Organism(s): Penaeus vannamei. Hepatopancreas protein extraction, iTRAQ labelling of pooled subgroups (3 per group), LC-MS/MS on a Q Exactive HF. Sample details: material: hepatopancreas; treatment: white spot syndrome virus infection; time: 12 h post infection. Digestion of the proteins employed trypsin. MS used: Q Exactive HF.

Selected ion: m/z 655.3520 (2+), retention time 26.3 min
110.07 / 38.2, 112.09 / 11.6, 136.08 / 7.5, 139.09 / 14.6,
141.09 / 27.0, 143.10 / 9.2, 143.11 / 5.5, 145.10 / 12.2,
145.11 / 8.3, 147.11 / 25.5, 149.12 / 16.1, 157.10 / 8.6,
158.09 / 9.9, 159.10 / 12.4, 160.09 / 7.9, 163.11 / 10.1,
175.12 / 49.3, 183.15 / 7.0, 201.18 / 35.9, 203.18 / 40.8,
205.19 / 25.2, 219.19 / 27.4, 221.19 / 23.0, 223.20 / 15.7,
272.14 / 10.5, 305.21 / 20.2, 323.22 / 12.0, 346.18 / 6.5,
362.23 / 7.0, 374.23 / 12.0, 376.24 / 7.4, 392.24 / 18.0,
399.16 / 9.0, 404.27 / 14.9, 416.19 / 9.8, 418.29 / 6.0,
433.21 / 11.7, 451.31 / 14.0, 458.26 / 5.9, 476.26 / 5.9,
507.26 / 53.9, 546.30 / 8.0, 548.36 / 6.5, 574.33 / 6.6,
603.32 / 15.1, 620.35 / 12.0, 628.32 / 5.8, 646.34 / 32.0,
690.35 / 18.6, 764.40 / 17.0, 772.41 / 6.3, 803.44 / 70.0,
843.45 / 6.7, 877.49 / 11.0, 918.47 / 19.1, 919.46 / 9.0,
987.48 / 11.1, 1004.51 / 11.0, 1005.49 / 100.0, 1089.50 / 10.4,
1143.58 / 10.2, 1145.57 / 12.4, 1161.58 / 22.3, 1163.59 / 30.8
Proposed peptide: [iTRAQ8plex]-SDLSGISGNR
Certainty: 0.99
Alternatives: none
Modified residues: an iTRAQ 8-plex tag on the N-terminus | Elemental formula: C46[13C]7H92N17[15N]O20 | Intensity explained: 34% | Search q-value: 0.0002 | Measured neutral mass: 1308.689 Da | Order not fixed by the main ion series: G8-N9
Peak identities:
112.09 immonium R-NH3
158.09 y1-NH3+
175.12 y1+
272.14 y2-NH3+
346.18 y3+
392.24 b1+
416.19 y4-NH3+
433.21 y4+
507.26 b2+
546.30 y5+
603.32 y6+
620.35 b3+
646.34 p-H2O++
690.35 y7+
764.40 b5+
803.44 y8+
877.49 b6+
918.47 y9+